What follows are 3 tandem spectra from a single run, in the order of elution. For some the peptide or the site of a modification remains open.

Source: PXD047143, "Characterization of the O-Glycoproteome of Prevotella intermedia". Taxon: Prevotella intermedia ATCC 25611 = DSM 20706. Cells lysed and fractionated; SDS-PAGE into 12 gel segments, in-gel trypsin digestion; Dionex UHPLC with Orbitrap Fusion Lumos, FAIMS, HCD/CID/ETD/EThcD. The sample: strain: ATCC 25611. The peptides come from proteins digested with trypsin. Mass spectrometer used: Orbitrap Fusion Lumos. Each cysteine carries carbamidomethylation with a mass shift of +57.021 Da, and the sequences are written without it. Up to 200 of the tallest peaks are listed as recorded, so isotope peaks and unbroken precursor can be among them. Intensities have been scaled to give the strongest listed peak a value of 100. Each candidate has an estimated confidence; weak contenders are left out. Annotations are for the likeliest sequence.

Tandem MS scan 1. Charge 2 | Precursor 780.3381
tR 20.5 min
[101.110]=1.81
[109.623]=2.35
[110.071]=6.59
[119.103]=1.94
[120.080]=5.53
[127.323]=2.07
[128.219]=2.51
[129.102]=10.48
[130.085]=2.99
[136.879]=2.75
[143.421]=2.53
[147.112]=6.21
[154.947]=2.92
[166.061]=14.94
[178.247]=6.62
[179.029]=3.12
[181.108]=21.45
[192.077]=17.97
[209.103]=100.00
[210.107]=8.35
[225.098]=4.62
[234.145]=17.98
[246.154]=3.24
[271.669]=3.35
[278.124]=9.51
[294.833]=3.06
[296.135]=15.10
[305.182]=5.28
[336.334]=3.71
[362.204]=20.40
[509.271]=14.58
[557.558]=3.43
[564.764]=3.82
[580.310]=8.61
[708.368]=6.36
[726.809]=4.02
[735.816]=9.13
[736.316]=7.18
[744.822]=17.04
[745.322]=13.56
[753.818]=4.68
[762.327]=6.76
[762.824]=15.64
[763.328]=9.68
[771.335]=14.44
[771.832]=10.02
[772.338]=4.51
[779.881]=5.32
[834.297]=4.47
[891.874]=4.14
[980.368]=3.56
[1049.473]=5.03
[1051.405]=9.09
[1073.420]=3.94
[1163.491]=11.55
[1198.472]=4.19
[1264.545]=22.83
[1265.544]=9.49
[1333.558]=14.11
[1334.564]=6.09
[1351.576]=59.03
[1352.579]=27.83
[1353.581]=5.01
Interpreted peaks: 147.112 (y(1) +K), 234.145 (y(2) +S), 305.182 (y(3) +A), 362.204 (y(4) +G), 509.271 (y(5) +F), 580.310 (y(6) +A), 708.368 (y(7) +Q), 1163.491 (y(11)), 1264.545 (y(12) +T), 1351.576 (y(13) +S), 744.822 (y(14)++ +H), 209.103 (b(2) +AH), 296.135 (b(3) +S), 980.368 (b(9)), 1051.405 (b(10) +A), 1198.472 (b(11) +F), 129.102 (y(1)-H2O), 130.085 (y(1)-NH3), 1333.558 (y(13)-H2O), 735.816 (y(14)-H2O++), 278.124 (b(3)-H2O), 834.297 (b(8)-H2O), 181.108 (a(2)), 771.335 (p-H2O++), 225.098 (HS internal), 110.071 (H immonium), 120.080 (F immonium), 210.107 (b(2) M+1), 736.316 (y(14)-H2O++ M+1), 745.322 (y(14)++ M+1), 771.832 (p-H2O++ M+1), 772.338 (p-H2O++ M+2), 1265.544 (y(12) M+1), 1334.564 (y(13)-H2O M+1), 1352.579 (y(13) M+1), 1353.581 (y(13) M+2)
Top hit: AHSTDN[Ammonia-loss]QDQAFGASK
Chance of being right: 55%
Runners-up: AHSTDNQ[Ammonia-loss]DQAFGASK, probability 15%; other, probability 30%

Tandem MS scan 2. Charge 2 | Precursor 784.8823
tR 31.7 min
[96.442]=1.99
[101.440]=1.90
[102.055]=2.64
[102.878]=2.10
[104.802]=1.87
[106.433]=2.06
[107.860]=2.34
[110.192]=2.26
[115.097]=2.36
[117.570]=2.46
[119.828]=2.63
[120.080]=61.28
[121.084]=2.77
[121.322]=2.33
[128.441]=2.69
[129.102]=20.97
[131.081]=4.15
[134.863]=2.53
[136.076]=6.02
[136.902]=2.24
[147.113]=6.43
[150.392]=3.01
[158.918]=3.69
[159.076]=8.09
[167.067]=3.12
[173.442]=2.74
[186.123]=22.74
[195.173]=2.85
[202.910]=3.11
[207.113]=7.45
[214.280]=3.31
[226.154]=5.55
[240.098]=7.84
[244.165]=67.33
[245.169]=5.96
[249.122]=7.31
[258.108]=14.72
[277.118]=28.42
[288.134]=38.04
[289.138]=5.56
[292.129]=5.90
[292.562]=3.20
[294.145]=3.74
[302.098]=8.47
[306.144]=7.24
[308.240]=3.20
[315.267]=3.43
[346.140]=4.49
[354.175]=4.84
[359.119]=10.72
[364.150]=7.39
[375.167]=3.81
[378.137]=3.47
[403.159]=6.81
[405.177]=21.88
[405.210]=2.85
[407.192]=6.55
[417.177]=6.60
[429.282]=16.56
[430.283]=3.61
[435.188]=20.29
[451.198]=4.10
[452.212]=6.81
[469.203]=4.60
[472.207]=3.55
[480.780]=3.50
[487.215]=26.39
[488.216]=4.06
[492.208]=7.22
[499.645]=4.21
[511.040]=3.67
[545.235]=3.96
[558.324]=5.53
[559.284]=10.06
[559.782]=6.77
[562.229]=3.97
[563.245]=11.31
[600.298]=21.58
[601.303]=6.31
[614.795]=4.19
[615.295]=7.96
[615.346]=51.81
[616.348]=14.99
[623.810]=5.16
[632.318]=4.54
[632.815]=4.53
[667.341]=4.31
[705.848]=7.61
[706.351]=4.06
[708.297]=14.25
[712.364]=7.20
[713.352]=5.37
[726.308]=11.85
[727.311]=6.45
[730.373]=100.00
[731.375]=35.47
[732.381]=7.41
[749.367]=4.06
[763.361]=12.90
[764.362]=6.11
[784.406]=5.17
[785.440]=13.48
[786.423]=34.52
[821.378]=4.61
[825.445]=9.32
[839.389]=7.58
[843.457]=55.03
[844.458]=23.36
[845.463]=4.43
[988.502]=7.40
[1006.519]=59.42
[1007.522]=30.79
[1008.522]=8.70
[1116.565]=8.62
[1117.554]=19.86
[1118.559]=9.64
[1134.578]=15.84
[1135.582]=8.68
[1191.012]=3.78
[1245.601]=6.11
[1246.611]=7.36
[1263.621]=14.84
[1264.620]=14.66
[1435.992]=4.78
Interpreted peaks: 147.113 (y(1) +K), 244.165 (y(2) +P), 429.282 (y(4) +GK), 558.324 (y(5) +E), 615.346 (y(6) +G), 730.373 (y(7) +N[Deamidated]), 843.457 (y(8) +L), 1006.519 (y(9) +Y), 1134.578 (y(10) +Q), 1263.621 (y(11) +E), 632.318 (y(11)++), 705.848 (y(12)++ +F), 749.367 (y(13)++ +S), 159.076 (b(2) +AS), 306.144 (b(3) +F), 435.188 (b(4) +E), 563.245 (b(5) +Q), 726.308 (b(6) +Y), 839.389 (b(7) +L), 129.102 (y(1)-H2O), 226.154 (y(2)-H2O), 712.364 (y(7)-H2O), 713.352 (y(7)-NH3), 825.445 (y(8)-H2O), 988.502 (y(9)-H2O), 1116.565 (y(10)-H2O), 1117.554 (y(10)-NH3), 559.284 (y(10)-NH3++), 1245.601 (y(11)-H2O), 288.134 (b(3)-H2O), 417.177 (b(4)-H2O), 545.235 (b(5)-H2O), 708.297 (b(6)-H2O), 821.378 (b(7)-H2O), 131.081 (a(2)), 407.192 (a(4)), 186.123 (GK internal), 240.098 (EQ-H2O internal), 249.122 (FE-CO internal), 258.108 (EQ internal), 277.118 (FE internal), 292.129 (QY internal), 302.098 (N[Deamidated]GE internal), 346.140 (SFE-H2O internal), 359.119 (N[Deamidated]GEG internal), 364.150 (SFE internal), 405.177 (FEQ internal), 405.210 (QYL internal), 492.208 (SFEQ internal), 102.055 (E immonium), 120.080 (F immonium), 136.076 (Y immonium), 121.084 (F immonium M+1), 245.169 (y(2) M+1), 289.138 (b(3)-H2O M+1), 430.283 (y(4) M+1), 559.782 (y(10)-NH3++ M+1), 616.348 (y(6) M+1), 632.815 (y(11)++ M+1), 706.351 (y(12)++ M+1), 727.311 (b(6) M+1), 731.375 (y(7) M+1), 732.381 (y(7) M+2), 844.458 (y(8) M+1), 845.463 (y(8) M+2), 1007.522 (y(9) M+1), 1008.522 (y(9) M+2), 1118.559 (y(10)-NH3 M+1), 1135.582 (y(10) M+1), 1246.611 (y(11)-H2O M+1), 1264.620 (y(11) M+1)
Top hit: ASFEQYLN[Deamidated]GEGKPK
Chance of being right: 99%

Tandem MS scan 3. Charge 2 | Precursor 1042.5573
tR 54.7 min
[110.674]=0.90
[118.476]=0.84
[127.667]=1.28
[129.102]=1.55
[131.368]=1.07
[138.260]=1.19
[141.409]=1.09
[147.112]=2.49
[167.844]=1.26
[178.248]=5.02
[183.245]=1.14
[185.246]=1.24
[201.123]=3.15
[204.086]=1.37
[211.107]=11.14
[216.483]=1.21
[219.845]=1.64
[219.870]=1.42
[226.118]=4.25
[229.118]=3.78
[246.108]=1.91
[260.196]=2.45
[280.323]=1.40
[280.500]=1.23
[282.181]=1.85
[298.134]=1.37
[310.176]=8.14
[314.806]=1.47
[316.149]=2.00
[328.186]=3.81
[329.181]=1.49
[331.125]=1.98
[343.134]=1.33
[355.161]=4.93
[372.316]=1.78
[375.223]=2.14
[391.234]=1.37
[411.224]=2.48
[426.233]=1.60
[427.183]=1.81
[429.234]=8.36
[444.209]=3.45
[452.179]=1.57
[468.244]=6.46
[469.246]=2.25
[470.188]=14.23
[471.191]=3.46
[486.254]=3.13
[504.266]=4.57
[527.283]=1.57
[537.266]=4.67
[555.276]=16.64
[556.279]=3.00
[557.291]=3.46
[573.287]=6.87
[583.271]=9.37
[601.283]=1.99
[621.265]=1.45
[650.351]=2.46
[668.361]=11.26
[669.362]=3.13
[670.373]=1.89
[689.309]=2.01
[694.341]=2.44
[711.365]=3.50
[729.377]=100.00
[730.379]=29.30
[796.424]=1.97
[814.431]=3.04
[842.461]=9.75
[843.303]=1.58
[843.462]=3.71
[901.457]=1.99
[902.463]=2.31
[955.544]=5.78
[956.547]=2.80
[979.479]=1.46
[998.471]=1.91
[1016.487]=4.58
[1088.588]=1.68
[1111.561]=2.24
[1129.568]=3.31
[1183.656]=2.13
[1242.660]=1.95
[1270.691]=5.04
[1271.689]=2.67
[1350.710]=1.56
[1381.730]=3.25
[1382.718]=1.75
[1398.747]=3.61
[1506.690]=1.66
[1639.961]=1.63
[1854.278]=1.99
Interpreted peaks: 147.112 (y(1) +K), 260.196 (y(2) +L), 375.223 (y(3) +D), 504.266 (y(4) +E), 729.377 (y(6) +PQ), 842.461 (y(7) +I), 955.544 (y(8) +L), 1183.656 (y(10) +DI), 1270.691 (y(11) +S), 1398.747 (y(12) +Q), 229.118 (b(2) +[Acetyl]-VS), 328.186 (b(3) +V), 429.234 (b(4) +T), 486.254 (b(5) +G), 573.287 (b(6) +S), 814.431 (b(8) +IQ), 901.457 (b(9) +S), 1016.487 (b(10) +D), 1129.568 (b(11) +I), 1242.660 (b(12) +L), 129.102 (y(1)-H2O), 711.365 (y(6)-H2O), 1381.730 (y(12)-NH3), 211.107 (b(2)-H2O), 310.176 (b(3)-H2O), 411.224 (b(4)-H2O), 468.244 (b(5)-H2O), 555.276 (b(6)-H2O), 668.361 (b(7)-H2O), 796.424 (b(8)-H2O), 998.471 (b(10)-H2O), 1111.561 (b(11)-H2O), 201.123 (a(2)), 226.118 (PQ internal), 246.108 (TGS internal), 316.149 (SDI internal), 329.181 (SIQ internal), 331.125 (QSD internal), 355.161 (PQE internal), 444.209 (IQSD internal), 470.188 (PQED internal), 583.271 (PQEDL internal), 469.246 (b(5)-H2O M+1), 471.191 (PQED internal M+1), 556.279 (b(6)-H2O M+1), 669.362 (b(7)-H2O M+1), 730.379 (y(6) M+1), 843.462 (y(7) M+1), 956.547 (y(8) M+1), 1271.689 (y(11) M+1)
Top hit: [Acetyl]-VSVTGSIQSDILIPQEDLK
Chance of being right: 85%
Runners-up: other, probability 15%